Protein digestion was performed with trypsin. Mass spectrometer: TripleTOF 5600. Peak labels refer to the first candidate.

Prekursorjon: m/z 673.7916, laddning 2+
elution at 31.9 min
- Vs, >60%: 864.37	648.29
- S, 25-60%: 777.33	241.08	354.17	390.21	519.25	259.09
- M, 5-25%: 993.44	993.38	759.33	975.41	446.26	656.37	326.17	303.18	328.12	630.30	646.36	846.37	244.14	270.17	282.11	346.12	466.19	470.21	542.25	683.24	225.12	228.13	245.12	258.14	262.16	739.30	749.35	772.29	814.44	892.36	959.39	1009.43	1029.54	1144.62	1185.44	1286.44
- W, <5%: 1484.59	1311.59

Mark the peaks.
y2 +QR 303.18
y3 +S 390.21
y4 +E 519.25
y5 +E 648.29
y6 +E 777.33
y7 +S 864.37
b2 +[Gln->pyro-Glu]-QL 225.12
b3 +E 354.17
y6-H2O 759.33
y7-H2O 846.37
y8-H2O 975.41
a3 326.17
EES internal 346.12

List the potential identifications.
[Gln->pyro-Glu]-QLEESEEESQR (0.99)

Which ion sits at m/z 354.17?
m/z: 354.17 | Ion: b3 | Description: the first 3 residues (QLE), charge 1+